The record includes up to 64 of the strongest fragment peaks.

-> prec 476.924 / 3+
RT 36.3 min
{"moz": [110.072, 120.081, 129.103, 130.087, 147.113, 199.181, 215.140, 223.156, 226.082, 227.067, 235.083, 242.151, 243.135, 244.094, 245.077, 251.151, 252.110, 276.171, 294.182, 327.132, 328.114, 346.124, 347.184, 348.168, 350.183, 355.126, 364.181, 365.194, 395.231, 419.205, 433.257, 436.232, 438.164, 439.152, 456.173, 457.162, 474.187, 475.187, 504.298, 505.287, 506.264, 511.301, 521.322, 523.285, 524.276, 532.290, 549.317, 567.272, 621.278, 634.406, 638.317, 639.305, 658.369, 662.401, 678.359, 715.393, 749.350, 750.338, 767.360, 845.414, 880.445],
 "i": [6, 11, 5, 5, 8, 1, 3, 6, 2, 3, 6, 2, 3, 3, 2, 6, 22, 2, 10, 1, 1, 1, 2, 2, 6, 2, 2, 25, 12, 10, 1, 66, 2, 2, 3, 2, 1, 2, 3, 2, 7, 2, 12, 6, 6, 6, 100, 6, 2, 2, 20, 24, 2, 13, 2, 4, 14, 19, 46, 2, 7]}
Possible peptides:
  NHIAIIQDQ(+0.98)TFK [0.55]
  NHIAIIQ(+0.98)DQTFK [0.40]
These differ only in where the modification sits.
Protein match: Toll-like receptor 5 (TLR5, O60602) | Residues: 370-381 | Organism: Homo sapiens
Matched peaks, taking the likeliest candidate: 110.072 immonium H, 120.081 immonium F, 129.103 y(1)-H2O, 130.087 y(1)-NH3, 147.113 y(1), 235.083 b(2)-NH3, 242.151 int(IQ), 244.094 int(QD), 245.077 int(DQ(+0.98)), 252.110 b(2), 276.171 y(2)-H2O, 294.182 y(2), 328.114 int(DQ(+0.98)T-H2O), 346.124 int(DQ(+0.98)T), 347.184 b(3)-H2O, 348.168 b(3)-NH3, 365.194 b(3), 395.231 y(3), 419.205 b(4)-NH3, 436.232 b(4), 474.187 int(QDQ(+0.98)T), 506.264 y(4)-H2O, 521.322 a(5), 524.276 y(4), 532.290 b(5)-NH3, 549.317 b(5), 634.406 a(6), 639.305 y(5), 662.401 b(6), 749.350 y(6)-H2O, 750.338 y(6)-NH3, 767.360 y(6), 880.445 y(7)
Probable co-eluting peptide: HIMGAGFGFHNIK (3+, m/z 476.91): 251.151 b(2), 511.301 y(4), 567.272 b(6), 658.369 y(5), 715.393 y(6)

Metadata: Sample organism: Homo sapiens. Peptides were generated by digestion with trypsin. Precursor fragmentation: HCD.